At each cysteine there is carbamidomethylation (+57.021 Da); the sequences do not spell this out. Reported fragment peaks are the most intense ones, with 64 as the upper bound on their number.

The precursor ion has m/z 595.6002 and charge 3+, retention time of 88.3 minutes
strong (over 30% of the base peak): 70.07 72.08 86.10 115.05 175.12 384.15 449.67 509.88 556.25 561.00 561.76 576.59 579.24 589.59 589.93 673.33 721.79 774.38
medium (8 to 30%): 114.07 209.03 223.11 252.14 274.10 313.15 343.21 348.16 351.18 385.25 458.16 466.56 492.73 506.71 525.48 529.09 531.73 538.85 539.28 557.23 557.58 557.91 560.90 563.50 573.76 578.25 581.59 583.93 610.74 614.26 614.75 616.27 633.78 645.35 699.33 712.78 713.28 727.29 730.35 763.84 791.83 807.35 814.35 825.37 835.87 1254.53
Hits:
- GGGSELLDMLTDTNPAR and a calcium ion in place of two protons (+37.947 Da), position not fixed by the fragments [90%]
Observed mass: 1783.779 Da
Annotation: {"70.07": "imm(P)", "86.10": "imm(L/I)", "115.05": "b2", "175.12": "y1", "274.10": "int GSE", "313.15": "int TNP", "343.21": "y3", "557.58": "y15³⁺", "576.59": "y16³⁺", "589.59": "precursor-H2O³⁺", "589.93": "precursor-NH3³⁺", "633.78": "y11-H2O²⁺", "673.33": "y6", "699.33": "y12²⁺", "763.84": "y13²⁺", "774.38": "y7", "807.35": "y14²⁺", "835.87": "y15²⁺"}

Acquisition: organism=Haloferax mediterranei ATCC 33500. Sample details: strain: R-4 (ATCC 33500); material: membrane fraction (detergent micelles); genotype: wild type; treatment: anaerobic with 50 mM nitrate (denitrifying); time: 6 days anaerobic incubation; medium: 20% salt water with 0.5% yeast extract; extract: Triton X-100 solubilised membrane proteins; method: reversed-phase peptide LC, positive ESI QTOF, Auto MS/MS. Proteins were subjected to digestion with trypsin. Spectra were acquired by CID fragmentation.